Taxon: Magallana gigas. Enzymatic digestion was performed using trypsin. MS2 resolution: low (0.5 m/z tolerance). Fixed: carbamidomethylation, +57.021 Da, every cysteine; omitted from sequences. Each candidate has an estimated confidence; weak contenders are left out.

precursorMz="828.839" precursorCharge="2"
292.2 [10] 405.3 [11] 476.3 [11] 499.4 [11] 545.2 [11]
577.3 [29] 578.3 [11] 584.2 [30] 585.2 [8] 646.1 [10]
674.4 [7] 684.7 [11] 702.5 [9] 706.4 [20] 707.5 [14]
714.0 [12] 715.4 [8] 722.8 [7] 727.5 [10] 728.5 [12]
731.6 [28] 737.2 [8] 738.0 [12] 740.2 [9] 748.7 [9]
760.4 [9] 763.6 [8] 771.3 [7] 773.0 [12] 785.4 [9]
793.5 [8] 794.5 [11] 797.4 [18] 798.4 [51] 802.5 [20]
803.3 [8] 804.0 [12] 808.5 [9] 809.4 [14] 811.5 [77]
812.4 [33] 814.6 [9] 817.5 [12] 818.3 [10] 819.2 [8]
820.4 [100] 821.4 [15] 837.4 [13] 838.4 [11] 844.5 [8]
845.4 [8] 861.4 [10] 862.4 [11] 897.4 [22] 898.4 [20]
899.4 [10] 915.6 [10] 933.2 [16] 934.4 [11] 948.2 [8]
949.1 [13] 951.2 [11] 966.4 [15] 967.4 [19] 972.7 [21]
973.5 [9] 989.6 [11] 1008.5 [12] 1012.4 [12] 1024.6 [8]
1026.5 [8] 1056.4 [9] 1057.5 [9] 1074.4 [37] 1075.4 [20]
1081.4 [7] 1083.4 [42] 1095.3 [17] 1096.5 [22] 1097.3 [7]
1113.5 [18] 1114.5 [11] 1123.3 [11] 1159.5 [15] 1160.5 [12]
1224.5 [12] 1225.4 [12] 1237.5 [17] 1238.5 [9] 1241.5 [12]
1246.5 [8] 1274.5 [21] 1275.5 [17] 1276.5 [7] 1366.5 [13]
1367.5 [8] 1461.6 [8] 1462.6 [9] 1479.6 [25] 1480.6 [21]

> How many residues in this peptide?
Residues: 14.

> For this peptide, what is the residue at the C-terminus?
Arginine (R).

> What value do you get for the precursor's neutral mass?
1655.663 Da, obtained as 2 × (m/z − 1.00728).

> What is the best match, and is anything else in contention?
ETAMEEEMETATER
Match confidence: 99%
Lower-ranked matches: nothing close

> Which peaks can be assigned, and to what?
y3 (405.3), y4 (476.3), y5 (577.3), y6 (706.4), y7 (837.4), y8 (966.4), y9 (1095.3), y10 (1224.5), y12++ (714.0), b8 (951.2), y8-H2O (948.2), y5 iso1 (578.3)